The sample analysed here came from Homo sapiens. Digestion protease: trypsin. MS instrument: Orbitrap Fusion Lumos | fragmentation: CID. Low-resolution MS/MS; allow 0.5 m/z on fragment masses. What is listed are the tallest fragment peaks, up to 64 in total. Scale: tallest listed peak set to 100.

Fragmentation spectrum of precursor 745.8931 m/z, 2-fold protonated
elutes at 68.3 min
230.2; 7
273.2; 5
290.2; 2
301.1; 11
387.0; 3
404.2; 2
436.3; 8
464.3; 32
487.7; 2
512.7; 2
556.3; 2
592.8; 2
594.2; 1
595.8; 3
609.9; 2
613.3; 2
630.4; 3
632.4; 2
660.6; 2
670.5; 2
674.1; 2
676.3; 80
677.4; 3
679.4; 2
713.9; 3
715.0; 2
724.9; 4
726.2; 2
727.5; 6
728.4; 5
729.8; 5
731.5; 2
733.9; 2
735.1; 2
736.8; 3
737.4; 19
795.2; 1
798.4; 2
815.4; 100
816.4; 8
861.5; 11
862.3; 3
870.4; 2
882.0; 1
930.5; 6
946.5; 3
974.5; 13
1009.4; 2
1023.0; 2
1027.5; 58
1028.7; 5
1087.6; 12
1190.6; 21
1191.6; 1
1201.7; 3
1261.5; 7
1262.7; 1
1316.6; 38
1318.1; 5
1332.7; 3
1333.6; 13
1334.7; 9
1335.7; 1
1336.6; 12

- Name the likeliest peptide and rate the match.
  [TMT6plex]-AYPDANLLNDR - 0.99

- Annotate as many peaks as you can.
  290.2 y2, 301.1 b1, 404.2 y3, 436.3 a2, 464.3 b2, 595.8 y10^2+, 630.4 y5, 676.3 b4, 677.4 b4 M+1, 815.4 y7, 816.4 y7 M+1, 861.5 b6, 862.3 b6 M+1, 930.5 y8, 946.5 a7, 974.5 b7, 1027.5 y9, 1028.7 y9 M+1, 1087.6 b8, 1190.6 y10, 1191.6 y10 M+1, 1201.7 b9, 1316.6 b10

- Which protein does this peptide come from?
  G1/S-specific cyclin-D1 (CCND1, P24385), residues 16 to 26.

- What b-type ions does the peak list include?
  b1, b2, b4, b6, b7, b8, b9 and b10.

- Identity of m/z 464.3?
  The signal at m/z 464.3 corresponds to b2, namely the first 2 residues (AY), charge 1+.

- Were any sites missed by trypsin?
  Zero.